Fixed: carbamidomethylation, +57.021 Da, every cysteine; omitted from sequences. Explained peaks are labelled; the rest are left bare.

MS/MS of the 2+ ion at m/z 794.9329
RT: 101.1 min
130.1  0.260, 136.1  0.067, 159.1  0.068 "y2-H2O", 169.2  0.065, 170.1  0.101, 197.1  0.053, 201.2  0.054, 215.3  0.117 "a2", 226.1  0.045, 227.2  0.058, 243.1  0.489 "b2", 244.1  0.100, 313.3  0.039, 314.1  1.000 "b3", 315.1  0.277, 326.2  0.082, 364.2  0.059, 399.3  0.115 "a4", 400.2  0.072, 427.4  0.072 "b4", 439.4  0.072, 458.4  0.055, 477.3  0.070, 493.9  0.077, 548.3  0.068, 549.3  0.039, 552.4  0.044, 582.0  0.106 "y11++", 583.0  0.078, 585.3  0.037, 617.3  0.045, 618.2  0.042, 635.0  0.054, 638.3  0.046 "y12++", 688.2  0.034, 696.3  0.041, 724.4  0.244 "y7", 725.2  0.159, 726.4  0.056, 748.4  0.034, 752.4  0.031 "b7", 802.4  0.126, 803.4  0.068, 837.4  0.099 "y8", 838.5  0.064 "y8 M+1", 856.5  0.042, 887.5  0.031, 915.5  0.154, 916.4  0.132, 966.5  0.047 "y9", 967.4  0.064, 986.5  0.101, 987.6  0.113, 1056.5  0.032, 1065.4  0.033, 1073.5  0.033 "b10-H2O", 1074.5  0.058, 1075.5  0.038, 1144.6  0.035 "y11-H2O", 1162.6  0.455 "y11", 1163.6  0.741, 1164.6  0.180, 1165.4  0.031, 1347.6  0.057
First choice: IEALPVELPEHIASA, probability 0.99
Mods: none
Precursor mass error: +0.3 ppm
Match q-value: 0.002
From protein: Vitellogenin 2 (vtg2, Q1MTC4)
Location: 897-911
Taxon: Danio rerio
Observed mass: 1587.851 Da
Specificity: one end was not made by the enzyme
Residues whose order the peaks leave open: I1-E2, P5-V6, P9-A15

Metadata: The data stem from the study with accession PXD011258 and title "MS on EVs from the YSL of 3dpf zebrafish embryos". The sample was taken from Danio rerio. Sample details: material: extracellular vesicles. Enzyme: trypsin. Acquisition: HCD on LTQ Orbitrap. Fragment masses are of low resolution, good to about 0.5 m/z.